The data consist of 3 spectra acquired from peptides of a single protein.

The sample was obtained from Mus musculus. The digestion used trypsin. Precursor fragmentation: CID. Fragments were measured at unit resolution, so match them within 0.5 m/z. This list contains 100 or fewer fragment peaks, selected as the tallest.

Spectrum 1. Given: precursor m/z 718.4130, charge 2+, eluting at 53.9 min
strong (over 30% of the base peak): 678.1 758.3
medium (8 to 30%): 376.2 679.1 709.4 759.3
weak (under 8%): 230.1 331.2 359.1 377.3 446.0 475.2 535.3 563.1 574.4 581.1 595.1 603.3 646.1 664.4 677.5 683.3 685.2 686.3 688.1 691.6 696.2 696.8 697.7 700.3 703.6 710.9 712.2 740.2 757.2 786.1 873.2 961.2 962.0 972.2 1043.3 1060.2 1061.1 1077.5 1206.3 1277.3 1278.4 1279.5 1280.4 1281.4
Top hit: (tmt)-EGFDPSVVK(tmt) [0.99]
Peak identities:
y1: 376.2
y1 iso1: 377.3
y2: 475.2
b3: 563.1
b4: 678.1
b4 iso1: 679.1
precursor-H2O²⁺: 709.4
y5: 758.3
y5 iso1: 759.3
y6: 873.2
b7: 961.2
b7 iso1: 962.0
y8: 1077.5

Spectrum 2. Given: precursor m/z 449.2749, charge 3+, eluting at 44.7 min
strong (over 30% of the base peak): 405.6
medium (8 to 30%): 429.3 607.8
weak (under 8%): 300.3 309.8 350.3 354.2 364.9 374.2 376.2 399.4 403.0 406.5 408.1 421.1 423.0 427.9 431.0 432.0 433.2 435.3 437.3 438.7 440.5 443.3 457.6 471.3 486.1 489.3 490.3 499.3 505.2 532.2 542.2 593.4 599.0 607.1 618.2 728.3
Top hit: (tmt)-IQAGEEK(tmt)L [0.95]
Peak identities:
b4²⁺: 300.3
b6²⁺ or y6-H2O²⁺: 429.3
y2: 489.3
y2 iso1: 490.3
b7²⁺: 607.8
y3: 618.2

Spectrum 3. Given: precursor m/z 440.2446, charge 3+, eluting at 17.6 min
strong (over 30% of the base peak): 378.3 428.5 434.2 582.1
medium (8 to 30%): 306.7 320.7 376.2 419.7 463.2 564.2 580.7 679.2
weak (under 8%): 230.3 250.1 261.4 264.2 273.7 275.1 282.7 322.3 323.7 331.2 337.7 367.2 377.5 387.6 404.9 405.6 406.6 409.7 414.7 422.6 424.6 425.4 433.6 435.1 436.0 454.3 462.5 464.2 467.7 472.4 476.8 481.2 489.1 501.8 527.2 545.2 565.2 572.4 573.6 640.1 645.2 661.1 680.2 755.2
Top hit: (tmt)-HC(cam)LDTSK(tmt) [0.99]
Peak identities:
b3²⁺: 320.7
b1: 367.2
y1: 376.2
b4²⁺: 378.3
b5-H2O²⁺: 419.7
b5²⁺: 428.5
precursor-H2O³⁺: 434.2
y2: 463.2
y2 iso1: 464.2
b6²⁺: 472.4
y6²⁺: 476.8
b2: 527.2
y3: 564.2
y3 iso1: 565.2
b3: 640.1
y4: 679.2
y4 iso1: 680.2
b4: 755.2

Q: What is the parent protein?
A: Long-chain fatty acid transport protein 4 (Slc27a4, Q91VE0).

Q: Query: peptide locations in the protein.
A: HCLDTSK (167-173), EGFDPSVVK (604-612), IQAGEEKL (636-643).

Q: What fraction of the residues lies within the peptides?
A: In residues: 24 of 643, or 4%.